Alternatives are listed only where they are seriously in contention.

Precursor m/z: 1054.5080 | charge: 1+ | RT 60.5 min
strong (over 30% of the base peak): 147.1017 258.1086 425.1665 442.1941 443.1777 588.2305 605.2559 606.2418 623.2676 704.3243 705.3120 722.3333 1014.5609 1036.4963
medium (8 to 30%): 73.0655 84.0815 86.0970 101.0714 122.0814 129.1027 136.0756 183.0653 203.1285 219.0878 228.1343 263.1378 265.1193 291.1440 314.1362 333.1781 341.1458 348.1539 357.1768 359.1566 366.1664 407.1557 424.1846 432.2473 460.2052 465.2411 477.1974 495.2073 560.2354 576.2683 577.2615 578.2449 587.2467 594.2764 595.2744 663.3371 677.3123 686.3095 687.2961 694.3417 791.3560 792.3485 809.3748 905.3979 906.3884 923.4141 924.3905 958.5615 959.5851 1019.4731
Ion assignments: 605.2559 = b5-18, 704.3243 = b6-18, 606.2418 = b5-17, 1036.4963 = precursor-18, 623.2676 = b5, 722.3333 = b6, 442.1941 = b4-18, 443.1777 = b4-17, 258.1086 = b2, 705.3120 = b6-17, 359.1566 = b3, 460.2052 = b4, 595.2744 = a5, 136.0756 = Imm-Y, 86.0970 = Imm-L/I, 366.1664 = int(TTY), 333.1781 = y3, 101.0714 = a1, 348.1539 = int(TTY-18), 791.3560 = b7-18, 906.3884 = b8-17, 265.1193 = int(TY), 432.2473 = y4, 694.3417 = a6, 923.4141 = b8, 809.3748 = b7, 792.3485 = b7-17, 263.1378 = int(YV), 905.3979 = b8-18, 495.2073 = int(ETTY), 228.1343 = y2-18
Rank 1: QETTYVSNL
Confidence: near certain, 99%
Mods: none
Molecular formula: C45H71N11O18
Mass error: +2.7 ppm
Intensity explained: 50%
Bond coverage: 7 of 8
Observed mass: 1053.501 Da
Residues the ladder does not order: Q1-E2

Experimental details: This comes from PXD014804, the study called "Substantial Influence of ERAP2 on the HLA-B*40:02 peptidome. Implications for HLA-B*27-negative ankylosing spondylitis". Organism: Homo sapiens. The study asks how the aminopeptidase ERAP2 shapes the peptide repertoire presented by HLA-B*40:02, an MHC class I allele linked to ankylosing spondylitis. HLA-B*40:02-bound peptides from wild-type and CRISPR ERAP2-knockout C1R-B*40:02 transfectant cells were compared by label-free quantitative LC-MS/MS, with three independent preparations per cell line. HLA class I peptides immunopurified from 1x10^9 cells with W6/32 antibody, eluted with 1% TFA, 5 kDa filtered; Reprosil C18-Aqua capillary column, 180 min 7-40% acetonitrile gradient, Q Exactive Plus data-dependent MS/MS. Experimental condition: strain: HMy2.C1R transfected with HLA-B*40:02; material: B lymphoblastoid cells; extract: HLA class I-bound peptides (W6/32 immunoaffinity, acid elution). No enzymatic digestion preceded the measurement of these peptides. Fragmented by HCD.